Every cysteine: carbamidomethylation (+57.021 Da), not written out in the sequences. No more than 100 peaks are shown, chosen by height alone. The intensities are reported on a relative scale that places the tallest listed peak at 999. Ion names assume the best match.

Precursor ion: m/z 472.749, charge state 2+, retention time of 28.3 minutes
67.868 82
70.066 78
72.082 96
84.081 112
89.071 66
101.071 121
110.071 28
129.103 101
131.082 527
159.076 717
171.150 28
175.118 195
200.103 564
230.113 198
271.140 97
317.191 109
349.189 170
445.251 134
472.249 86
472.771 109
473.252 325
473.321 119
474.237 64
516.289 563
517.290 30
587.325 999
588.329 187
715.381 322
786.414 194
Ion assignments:
175.118,y1 +R
317.191,y3 +AA
445.251,y4 +Q
516.289,y5 +A
587.325,y6 +A
715.381,y7 +Q
786.414,y8 +A
159.076,b2 +SA
230.113,b3 +A
131.082,a2
200.103,int(AQ)
271.140,int(AAQ)
101.071,imm. Q
517.290,y5 M+1
588.329,y6 M+1
Possible peptides:
1. SAAQAAQAAR - very strong, 99%
Modified residues: none | Elemental formula: C37H65N15O14 | Monoisotopic mass: 943.4835 Da | Share of listed intensity explained: 77% | Backbone bonds with an ion: 7 of 9 | Protein match: Methyl-accepting chemotaxis transducer (PP_3557, Q88H08) | Neutral mass: 943.483 Da | Order taken from the database: S1-A2

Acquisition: Sampled organism(s): Pseudomonas putida KT2440. Protein cleavage by trypsin. Measurements were performed with LTQ Orbitrap XL as the instrument.